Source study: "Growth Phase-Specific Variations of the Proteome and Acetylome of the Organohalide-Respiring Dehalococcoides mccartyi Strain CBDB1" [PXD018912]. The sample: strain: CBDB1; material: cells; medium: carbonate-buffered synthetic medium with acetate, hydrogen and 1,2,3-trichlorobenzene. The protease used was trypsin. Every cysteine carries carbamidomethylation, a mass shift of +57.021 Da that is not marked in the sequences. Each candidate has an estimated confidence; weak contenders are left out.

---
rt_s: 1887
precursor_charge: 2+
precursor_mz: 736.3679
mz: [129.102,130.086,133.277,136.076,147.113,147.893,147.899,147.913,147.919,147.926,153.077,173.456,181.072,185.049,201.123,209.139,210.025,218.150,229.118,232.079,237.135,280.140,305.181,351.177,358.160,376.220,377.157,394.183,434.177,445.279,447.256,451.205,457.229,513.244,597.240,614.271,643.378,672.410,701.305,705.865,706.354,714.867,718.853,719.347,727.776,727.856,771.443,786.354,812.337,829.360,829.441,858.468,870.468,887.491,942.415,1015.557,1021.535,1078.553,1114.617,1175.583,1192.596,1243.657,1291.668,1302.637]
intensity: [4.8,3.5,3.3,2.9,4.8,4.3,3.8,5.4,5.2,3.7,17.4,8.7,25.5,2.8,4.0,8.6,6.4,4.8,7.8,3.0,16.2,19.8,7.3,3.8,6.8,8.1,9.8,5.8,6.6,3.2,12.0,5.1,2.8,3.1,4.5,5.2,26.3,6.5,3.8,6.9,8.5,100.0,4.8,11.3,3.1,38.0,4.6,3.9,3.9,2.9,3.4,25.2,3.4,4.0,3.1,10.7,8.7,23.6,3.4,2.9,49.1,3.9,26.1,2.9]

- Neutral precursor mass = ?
  Result 1470.721 Da; calc: (m/z − 1.00728) × 2.

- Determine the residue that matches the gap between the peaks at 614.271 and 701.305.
  Gap: 87.034 | Match: serine (S) | Residue mass: 87.032

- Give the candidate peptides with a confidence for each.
    [Carbamyl]-HVNGYSQPVAASAK	probable, 85%

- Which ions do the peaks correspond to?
  129.102 -> y1-H2O; 130.086 -> y1-NH3; 136.076 -> imm Y; 147.113 -> y1; 153.077 -> a1; 181.072 -> b1; 201.123 -> y2-NH3; 218.150 -> y2; 280.140 -> b2; 305.181 -> y3; 376.220 -> y4; 377.157 -> b3-NH3; 394.183 -> b3; 434.177 -> b4-NH3; 447.256 -> y5; 451.205 -> b4; 513.244 -> b9^2+; 597.240 -> b5-NH3; 614.271 -> b5; 643.378 -> y7; 701.305 -> b6; 727.856 -> parent-NH3^2+; 771.443 -> y8; 812.337 -> b7-NH3; 829.360 -> b7; 858.468 -> y9; 1021.535 -> y10; 1078.553 -> y11; 1192.596 -> y12; 1291.668 -> y13

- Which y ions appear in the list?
  y1, y2, y3, y4, y5, y7, y8, y9, y10, y11, y12 and y13.

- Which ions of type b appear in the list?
  b1, b2, b3, b4, b5, b6, b7 and b9.